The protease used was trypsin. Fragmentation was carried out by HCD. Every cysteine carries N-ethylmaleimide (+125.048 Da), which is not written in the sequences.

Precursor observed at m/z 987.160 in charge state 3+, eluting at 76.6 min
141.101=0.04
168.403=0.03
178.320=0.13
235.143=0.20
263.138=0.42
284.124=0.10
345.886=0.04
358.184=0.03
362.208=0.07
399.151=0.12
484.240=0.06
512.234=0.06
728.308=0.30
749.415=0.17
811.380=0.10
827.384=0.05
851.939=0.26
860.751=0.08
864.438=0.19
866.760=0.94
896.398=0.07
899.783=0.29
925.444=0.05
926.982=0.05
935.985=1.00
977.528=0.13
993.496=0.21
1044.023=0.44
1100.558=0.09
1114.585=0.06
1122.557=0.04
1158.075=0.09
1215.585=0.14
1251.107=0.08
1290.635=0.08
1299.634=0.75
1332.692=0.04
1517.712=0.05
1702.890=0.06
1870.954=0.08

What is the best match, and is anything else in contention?
VYVPADDLTDPAPATTFAHLDATTTLSR, 99%

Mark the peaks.
935.985 y18^2, 866.760 y25^3, 1299.634 y25^2, 1044.023 y20^2, 263.138 b2, 899.783 y26^3, 851.939 y16^2, 993.496 y19^2, 235.143 a2, 864.438 y8, 749.415 y7, 1215.585 y23^2, 977.528 y9, 399.151 int(PADD), 284.124 int(PAD), 1158.075 y22^2, 1100.558 y21^2, 1870.954 y18, 1290.635 y25-H2O^2, 1251.107 y24^2, 362.208 b3, 512.234 int(PADDL), 1114.585 y10, 1702.890 y16, 926.982 y18-H2O^2, 1332.692 y12